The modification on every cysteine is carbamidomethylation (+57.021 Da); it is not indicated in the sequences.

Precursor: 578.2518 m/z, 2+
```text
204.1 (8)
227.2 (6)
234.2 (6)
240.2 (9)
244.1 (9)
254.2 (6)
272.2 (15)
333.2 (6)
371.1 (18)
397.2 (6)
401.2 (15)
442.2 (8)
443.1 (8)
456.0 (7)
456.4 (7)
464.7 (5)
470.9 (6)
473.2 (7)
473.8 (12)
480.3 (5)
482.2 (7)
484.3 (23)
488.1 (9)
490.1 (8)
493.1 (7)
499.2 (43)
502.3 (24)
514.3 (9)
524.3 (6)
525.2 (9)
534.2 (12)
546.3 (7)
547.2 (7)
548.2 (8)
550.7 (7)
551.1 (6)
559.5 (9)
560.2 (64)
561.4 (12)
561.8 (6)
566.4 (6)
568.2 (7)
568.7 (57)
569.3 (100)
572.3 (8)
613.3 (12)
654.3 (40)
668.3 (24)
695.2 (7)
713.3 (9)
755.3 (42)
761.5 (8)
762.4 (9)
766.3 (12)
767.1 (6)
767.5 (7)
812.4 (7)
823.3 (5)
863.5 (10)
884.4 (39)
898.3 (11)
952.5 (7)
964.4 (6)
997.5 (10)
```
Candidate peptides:
- SAIESGMM[+15.9949]EGK | 80%
- SAIESGM[+15.9949]MEGK | 20%
Positional isomers that this scan does not fully resolve.
Organism: Prymnesium parvum
Neutral mass: 1154.489 Da
Peak labels, assuming the first:
```text
204.1 (8) "y(2)"
227.2 (6) "unassigned"
234.2 (6) "unassigned"
240.2 (9) "unassigned"
244.1 (9) "a(3)"
254.2 (6) "b(3)-18"
272.2 (15) "b(3)"
333.2 (6) "y(3)"
371.1 (18) "unassigned"
397.2 (6) "unassigned"
401.2 (15) "b(4)"
442.2 (8) "unassigned"
443.1 (8) "unassigned"
456.0 (7) "unassigned"
456.4 (7) "unassigned"
464.7 (5) "unassigned"
470.9 (6) "unassigned"
473.2 (7) "unassigned"
473.8 (12) "unassigned"
480.3 (5) "y(4)"
482.2 (7) "unassigned"
484.3 (23) "unassigned"
488.1 (9) "b(5)"
490.1 (8) "unassigned"
493.1 (7) "unassigned"
499.2 (43) "y(9)^2"
502.3 (24) "unassigned"
514.3 (9) "unassigned"
524.3 (6) "unassigned"
525.2 (9) "unassigned"
534.2 (12) "unassigned"
546.3 (7) "unassigned"
547.2 (7) "unassigned"
548.2 (8) "unassigned"
550.7 (7) "unassigned"
551.1 (6) "unassigned"
559.5 (9) "unassigned"
560.2 (64) "unassigned"
561.4 (12) "unassigned"
561.8 (6) "unassigned"
566.4 (6) "unassigned"
568.2 (7) "unassigned"
568.7 (57) "unassigned"
569.3 (100) "precursor-18^2"
572.3 (8) "unassigned"
613.3 (12) "unassigned"
654.3 (40) "unassigned"
668.3 (24) "y(6)"
695.2 (7) "unassigned"
713.3 (9) "unassigned"
755.3 (42) "y(7)"
761.5 (8) "unassigned"
762.4 (9) "unassigned"
766.3 (12) "unassigned"
767.1 (6) "unassigned"
767.5 (7) "unassigned"
812.4 (7) "unassigned"
823.3 (5) "b(8)"
863.5 (10) "unassigned"
884.4 (39) "y(8)"
898.3 (11) "unassigned"
952.5 (7) "b(9)"
964.4 (6) "unassigned"
997.5 (10) "y(9)"
```

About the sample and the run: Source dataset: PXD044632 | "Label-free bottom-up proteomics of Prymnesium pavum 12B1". The specimen is from Prymnesium parvum. Sample conditions: strain: 12B1; material: lyophilized cell pellet; extract: tryptic peptides (urea/SDS lysate). Peptides were produced with trypsin as the protease. Which instrument and fragmentation? Orbitrap Fusion and CID. Fragments were measured at unit resolution, so match them within 0.5 m/z.